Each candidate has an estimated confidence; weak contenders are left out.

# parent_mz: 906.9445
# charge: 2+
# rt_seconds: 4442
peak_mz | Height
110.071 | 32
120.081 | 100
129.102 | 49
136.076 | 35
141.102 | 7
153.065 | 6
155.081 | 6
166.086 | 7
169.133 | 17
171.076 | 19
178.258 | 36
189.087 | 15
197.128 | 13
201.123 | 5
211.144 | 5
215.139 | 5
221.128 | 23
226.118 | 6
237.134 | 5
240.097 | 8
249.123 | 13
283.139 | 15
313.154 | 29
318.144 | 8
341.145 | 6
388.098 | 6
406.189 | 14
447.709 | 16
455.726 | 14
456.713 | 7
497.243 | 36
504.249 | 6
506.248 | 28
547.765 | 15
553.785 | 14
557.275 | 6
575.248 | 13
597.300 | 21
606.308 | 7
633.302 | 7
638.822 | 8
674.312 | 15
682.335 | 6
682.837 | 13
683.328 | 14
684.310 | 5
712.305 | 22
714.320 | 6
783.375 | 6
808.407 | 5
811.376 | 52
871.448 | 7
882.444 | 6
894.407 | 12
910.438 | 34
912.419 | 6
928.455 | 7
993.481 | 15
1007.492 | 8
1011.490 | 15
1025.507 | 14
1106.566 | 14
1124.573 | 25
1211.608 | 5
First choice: VPGQEYHVTISTSTFF
Match probability: 0.99
Elemental formula: C84H121N19O26; Matched intensity: 68%; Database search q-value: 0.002; Protein: Reelin (RELN, P78509); Organism: Homo sapiens; Precursor neutral mass: 1811.874 Da
Peak identities:
imm. H	110.071
imm. F	120.081
imm. Y	136.076
int PG	155.081
y1+	166.086
a2+	169.133
int ST-H2O	171.076
int ST	189.087
b2+	197.128
int VT	201.123
int TI	215.139
int TF-CO	221.128
int HV	237.134
int TF	249.123
int PGQ	283.139
y2+	313.154
b8++	455.726
b9-H2O++	497.243
b9++	506.248
b10-H2O++	553.785
int PGQEY	575.248
b11-H2O++	597.300
b11++	606.308
b6+	674.312
int PGQEYH	712.305
a7+	783.375
b7+	811.376
a8+	882.444
b8+	910.438
b9-H2O+	993.481
b9+	1011.490
b10-H2O+	1106.566
b10+	1124.573
b11+	1211.608

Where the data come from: This sample is of Homo sapiens origin. The sample: material: brain tumor tissue; clinical group: medulloblastoma; extract: HLA class II immunoprecipitation (Tü39 and L243). The spectra come from peptides that were not subjected to protease digestion. Instrument: Orbitrap Fusion Lumos; fragmentation: HCD.